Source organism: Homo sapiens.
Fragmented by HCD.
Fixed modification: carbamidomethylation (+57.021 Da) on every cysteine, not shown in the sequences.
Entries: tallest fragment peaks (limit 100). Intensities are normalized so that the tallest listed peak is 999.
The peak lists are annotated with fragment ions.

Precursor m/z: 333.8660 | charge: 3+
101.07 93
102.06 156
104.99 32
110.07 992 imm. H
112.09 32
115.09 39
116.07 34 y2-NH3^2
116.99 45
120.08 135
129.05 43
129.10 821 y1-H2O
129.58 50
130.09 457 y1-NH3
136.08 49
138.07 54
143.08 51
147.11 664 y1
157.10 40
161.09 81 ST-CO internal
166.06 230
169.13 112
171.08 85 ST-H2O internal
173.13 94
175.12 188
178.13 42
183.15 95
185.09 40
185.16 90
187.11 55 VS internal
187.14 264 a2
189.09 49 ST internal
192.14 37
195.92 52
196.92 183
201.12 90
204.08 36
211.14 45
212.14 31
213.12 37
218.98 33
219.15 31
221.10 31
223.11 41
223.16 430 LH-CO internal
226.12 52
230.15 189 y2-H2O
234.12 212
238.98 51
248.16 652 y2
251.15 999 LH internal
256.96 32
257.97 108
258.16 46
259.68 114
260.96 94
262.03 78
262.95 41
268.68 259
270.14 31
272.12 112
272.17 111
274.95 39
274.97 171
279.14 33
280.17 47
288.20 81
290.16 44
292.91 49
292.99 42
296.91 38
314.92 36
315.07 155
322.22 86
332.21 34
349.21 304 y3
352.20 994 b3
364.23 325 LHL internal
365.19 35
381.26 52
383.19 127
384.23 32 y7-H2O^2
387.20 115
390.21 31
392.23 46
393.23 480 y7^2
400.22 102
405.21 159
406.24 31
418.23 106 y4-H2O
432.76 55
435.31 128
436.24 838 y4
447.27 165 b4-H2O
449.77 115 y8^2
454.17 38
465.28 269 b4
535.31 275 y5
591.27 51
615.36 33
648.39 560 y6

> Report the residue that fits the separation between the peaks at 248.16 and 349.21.
The residue mass of threonine (T) is 101.05, which matches the gap of 101.05.

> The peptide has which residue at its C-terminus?
The residue is lysine (K).

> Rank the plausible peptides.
{"TLHLVSTTK": "high, 99%"}

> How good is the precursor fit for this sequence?
With a calculated m/z of 333.8660, the error comes to +0.1 ppm.